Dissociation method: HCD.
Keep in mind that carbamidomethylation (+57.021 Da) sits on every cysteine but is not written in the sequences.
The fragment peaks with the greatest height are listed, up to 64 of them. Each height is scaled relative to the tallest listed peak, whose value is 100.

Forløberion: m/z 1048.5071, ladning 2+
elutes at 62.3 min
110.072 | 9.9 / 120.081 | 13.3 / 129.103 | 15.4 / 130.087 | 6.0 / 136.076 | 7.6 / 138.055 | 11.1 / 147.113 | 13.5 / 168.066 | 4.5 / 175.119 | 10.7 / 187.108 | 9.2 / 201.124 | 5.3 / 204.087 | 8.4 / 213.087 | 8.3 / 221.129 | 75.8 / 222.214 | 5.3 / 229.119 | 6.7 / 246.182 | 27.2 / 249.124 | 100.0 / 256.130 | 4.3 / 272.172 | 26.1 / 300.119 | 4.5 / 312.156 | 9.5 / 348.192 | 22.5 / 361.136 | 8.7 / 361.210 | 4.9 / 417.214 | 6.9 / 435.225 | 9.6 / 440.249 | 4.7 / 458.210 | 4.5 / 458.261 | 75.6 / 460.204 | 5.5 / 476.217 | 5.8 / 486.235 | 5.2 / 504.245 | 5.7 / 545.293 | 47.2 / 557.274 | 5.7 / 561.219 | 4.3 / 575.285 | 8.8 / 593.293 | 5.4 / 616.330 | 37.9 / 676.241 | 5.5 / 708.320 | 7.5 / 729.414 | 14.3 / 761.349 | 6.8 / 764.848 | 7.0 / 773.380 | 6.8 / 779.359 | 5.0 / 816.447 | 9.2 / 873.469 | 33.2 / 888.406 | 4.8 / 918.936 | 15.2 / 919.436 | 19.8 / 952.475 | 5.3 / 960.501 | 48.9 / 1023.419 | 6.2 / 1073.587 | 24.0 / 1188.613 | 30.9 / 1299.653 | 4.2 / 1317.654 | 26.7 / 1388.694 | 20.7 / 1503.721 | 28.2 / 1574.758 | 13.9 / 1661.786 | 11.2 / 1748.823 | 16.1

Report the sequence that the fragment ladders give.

The precursor ion (m/z 1048.5071, charge 2+) has a neutral mass of 2095.000 Da.

We read the y series from the C-terminus, starting from water plus a proton (19.018):
y1 147.113: +128.095 = K
y2 246.182: +99.069 = V
y3 361.210: +115.028 = D
y4 458.261: +97.051 = P
y5 545.293: +87.032 = S
y6 616.330: +71.037 = A
y7 729.414: +113.084 = L/I
y8 816.447: +87.033 = S
y9 873.469: +57.022 = G
y10 960.501: +87.032 = S
y11 1073.587: +113.086 = L/I
y12 1188.613: +115.026 = D
y13 1317.654: +129.041 = E
y14 1388.694: +71.040 = A
y15 1503.721: +115.027 = D
y16 1574.758: +71.037 = A
y17 1661.786: +87.028 = S
y18 1748.823: +87.037 = S
Subtract the last y ion from the whole peptide (MH+): 347.18 = a gap, not read here

b ions in order from the N-terminus, measured from a proton (1.007):
b2 249.124: +248.117 = tentatively F + T, order unknown
b3 348.192: +99.068 = V
b4 435.225: +87.033 = S
b6 593.293: +158.068 = tentatively A + S, or G + T, order unknown
b7 708.320: +115.027 = D
b8 779.359: +71.039 = A
b10 1023.419: +244.060 = tentatively D + E, order unknown

What the steps support is [248.117 Da]VSSADAEDLSGSLASPDVK; they leave the rest open. L is written for L/I.

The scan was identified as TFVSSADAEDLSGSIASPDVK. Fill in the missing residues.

248.117 Da is TF, whose residues add up to 248.116.
The whole peptide comes to 2094.996 Da, against 2095.000 measured.

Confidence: 99%
Peak identities: 120.081: F immonium | 129.103: y1-H2O | 130.087: y1-NH3 | 147.113: y1 | 187.108: int(VS) | 201.124: int(LS) | 213.087: int(PD) | 221.129: a2 | 229.119: int(DL) | 246.182: y2 | 249.124: b2 | 256.130: int(ASP) | 300.119: int(SPD) | 312.156: int(PDV) | 348.192: b3 | 361.136: int(SSAD) | 361.210: y3 | 417.214: b4-H2O | 435.225: b4 | 440.249: y4-H2O | 458.261: y4 | 504.245: b5-H2O | 545.293: y5 | 575.285: b6-H2O | 593.293: b6 | 616.330: y6 | 708.320: b7 | 729.414: y7 | 761.349: b8-H2O | 779.359: b8 | 816.447: y8 | 873.469: y9 | 960.501: y10 | 1023.419: b10 | 1073.587: y11 | 1188.613: y12 | 1299.653: y13-H2O | 1317.654: y13 | 1388.694: y14 | 1503.721: y15 | 1574.758: y16 | 1661.786: y17 | 1748.823: y18